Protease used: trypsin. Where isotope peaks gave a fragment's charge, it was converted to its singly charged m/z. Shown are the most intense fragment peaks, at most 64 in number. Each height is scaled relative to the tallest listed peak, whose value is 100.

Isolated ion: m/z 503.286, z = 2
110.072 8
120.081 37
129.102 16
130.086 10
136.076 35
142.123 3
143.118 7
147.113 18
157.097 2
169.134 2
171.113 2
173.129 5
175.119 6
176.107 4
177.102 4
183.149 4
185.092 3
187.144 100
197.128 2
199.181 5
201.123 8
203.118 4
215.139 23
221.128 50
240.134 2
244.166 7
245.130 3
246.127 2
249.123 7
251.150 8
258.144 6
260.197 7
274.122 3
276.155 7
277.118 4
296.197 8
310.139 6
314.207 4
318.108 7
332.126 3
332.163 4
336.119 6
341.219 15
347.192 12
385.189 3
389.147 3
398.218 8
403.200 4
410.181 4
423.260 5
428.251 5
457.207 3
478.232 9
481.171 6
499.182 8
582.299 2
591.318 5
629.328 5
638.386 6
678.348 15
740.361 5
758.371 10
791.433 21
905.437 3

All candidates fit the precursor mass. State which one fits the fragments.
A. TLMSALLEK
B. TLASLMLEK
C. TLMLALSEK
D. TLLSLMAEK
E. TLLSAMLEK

It's D: TLLSLMAEK. For the b and y ions, the match counts are 4 for A, 4 for B, 4 for C, 8 for D and 6 for E.

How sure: confident
Fragment matches: y1 = 147.113 | y2 = 276.155 | y3 = 347.192 | y4 = 478.232 | y5 = 591.318 | y6 = 678.348 | y7 = 791.433 | b2 = 215.139 | y1-H2O = 129.102 | y1-NH3 = 130.086 | y2-H2O = 258.144 | b2-H2O = 197.128 | a2 = 187.144 | int LLS-H2O = 296.197 | int LLS = 314.207 | int MAE = 332.126 | int SLM = 332.163 | int SLMA = 403.200